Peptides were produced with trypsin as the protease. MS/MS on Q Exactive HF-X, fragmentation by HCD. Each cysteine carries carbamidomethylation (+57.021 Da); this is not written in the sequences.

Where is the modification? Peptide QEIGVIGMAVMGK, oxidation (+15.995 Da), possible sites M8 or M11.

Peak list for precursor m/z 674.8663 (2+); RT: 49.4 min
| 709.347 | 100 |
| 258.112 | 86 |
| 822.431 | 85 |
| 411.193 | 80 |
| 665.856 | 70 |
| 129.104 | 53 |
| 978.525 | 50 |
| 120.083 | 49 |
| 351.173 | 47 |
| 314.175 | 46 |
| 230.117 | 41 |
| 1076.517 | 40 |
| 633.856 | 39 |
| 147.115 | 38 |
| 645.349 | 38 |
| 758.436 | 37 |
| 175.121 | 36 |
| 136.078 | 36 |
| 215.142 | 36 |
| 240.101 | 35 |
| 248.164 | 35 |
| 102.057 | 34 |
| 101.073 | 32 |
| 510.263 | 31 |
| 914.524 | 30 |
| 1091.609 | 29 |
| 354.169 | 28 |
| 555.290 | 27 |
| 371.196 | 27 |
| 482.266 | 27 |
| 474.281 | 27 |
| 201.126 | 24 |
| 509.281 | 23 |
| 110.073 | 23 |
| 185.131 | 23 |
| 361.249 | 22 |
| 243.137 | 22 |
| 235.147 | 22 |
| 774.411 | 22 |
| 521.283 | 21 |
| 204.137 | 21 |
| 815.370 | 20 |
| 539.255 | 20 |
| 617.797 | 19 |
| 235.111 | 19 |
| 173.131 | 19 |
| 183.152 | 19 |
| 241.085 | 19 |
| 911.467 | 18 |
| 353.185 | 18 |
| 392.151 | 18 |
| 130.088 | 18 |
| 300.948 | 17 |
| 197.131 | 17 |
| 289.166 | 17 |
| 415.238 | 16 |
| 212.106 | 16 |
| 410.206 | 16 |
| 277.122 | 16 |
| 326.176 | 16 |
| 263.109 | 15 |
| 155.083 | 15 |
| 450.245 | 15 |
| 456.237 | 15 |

The observation of y3 at 351.173, y4 at 450.245 and y5 at 521.283 is consistent with M11 and inconsistent with M8. The modification is assigned to M11: QEIGVIGMAVM[Oxidation]GK.

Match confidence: 0.90
Interpreted peaks:
709.35  y7
258.11  b2
822.43  y8
411.19  b4-NH3
665.86  precursor-H2O++
129.10  y1-H2O
978.53  y10
351.17  y3
230.12  a2
147.12  y1
645.35  y7-CH4SO
758.44  y8-CH4SO
215.14  internal-EI-CO
240.10  b2-H2O
102.06  Imm-E
101.07  a1
510.26  b5-NH3
914.52  y10-CH4SO
1091.61  y11
354.17  b3-NH3
371.20  b3
509.28  b5-H2O
243.14  internal-EI
521.28  y5
204.14  y2
241.09  b2-NH3
353.19  b3-H2O
130.09  y1-NH3
410.21  b4-H2O
450.25  y4